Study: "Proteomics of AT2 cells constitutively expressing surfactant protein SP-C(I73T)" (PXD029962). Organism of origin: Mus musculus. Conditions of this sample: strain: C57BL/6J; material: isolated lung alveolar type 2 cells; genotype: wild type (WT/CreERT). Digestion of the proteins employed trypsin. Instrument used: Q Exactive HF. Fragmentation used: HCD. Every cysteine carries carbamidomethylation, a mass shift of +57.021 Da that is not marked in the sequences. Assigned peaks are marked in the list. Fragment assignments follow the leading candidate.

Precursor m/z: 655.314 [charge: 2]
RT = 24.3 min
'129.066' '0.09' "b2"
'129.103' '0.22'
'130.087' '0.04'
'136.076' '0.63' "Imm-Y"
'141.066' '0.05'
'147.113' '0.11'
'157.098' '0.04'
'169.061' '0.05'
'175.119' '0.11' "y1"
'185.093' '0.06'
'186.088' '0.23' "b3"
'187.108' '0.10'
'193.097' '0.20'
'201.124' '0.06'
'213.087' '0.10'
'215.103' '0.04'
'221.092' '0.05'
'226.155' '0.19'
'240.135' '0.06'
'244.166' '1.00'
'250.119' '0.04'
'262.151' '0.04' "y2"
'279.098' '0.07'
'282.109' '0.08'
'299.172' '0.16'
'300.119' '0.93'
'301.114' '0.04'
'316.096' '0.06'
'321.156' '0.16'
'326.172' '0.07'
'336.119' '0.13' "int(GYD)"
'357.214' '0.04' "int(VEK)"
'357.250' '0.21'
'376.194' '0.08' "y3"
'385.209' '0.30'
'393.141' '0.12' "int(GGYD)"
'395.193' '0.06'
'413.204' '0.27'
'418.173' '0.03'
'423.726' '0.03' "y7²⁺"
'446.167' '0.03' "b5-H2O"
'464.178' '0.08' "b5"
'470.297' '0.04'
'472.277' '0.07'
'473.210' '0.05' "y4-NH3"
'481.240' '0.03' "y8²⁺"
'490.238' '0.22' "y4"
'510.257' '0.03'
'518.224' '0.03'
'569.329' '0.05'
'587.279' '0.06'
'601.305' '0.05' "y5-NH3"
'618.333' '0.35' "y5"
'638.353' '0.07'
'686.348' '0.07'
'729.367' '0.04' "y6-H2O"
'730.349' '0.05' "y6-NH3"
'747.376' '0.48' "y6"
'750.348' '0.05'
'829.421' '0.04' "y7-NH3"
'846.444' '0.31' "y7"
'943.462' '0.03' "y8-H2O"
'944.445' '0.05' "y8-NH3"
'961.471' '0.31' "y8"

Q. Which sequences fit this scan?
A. AGGYDVEKNNSR, probability 99%

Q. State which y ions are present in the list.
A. y1, y2, y3, y4, y5, y6, y7 and y8.

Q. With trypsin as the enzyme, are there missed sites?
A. After K8; 1 in total.

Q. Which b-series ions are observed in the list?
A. b2, b3 and b5.

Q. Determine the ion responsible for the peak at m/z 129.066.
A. The peak at m/z 129.066 is the ion b2, which here means the first 2 residues (AG), charge 1+.